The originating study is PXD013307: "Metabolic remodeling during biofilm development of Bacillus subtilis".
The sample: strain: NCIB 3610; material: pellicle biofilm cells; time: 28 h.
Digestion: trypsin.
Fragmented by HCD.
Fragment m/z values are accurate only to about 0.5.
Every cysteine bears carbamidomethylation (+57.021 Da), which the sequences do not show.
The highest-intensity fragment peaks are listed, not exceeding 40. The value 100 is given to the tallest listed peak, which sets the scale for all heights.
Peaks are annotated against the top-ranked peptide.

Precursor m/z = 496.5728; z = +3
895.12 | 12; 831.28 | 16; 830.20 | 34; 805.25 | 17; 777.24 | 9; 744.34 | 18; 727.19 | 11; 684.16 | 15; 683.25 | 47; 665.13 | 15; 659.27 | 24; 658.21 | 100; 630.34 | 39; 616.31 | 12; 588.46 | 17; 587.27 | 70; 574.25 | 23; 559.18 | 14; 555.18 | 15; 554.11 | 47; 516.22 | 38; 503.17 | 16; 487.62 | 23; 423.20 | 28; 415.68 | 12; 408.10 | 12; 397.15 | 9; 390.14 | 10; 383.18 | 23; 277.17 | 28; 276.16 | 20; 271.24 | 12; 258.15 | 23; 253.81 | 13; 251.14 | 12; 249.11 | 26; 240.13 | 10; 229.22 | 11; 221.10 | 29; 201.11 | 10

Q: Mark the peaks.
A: 658.21 -> b6 | 587.27 -> b5 | 683.25 -> y5 | 554.11 -> y4 | 516.22 -> b4 | 830.20 -> y6 | 423.20 -> y3 | 659.27 -> b6+i | 258.15 -> y2-H2O | 276.16 -> y2 | 588.46 -> b5+i | 805.25 -> b7 | 831.28 -> y6+i | 555.18 -> y4+i | 684.16 -> y5+i | 415.68 -> y6²⁺

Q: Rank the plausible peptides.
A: MRVEAAFEMFEK
P(correct): 99%
Alternatives: none

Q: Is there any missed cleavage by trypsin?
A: Missed cleavages: 1; C-terminal to R2.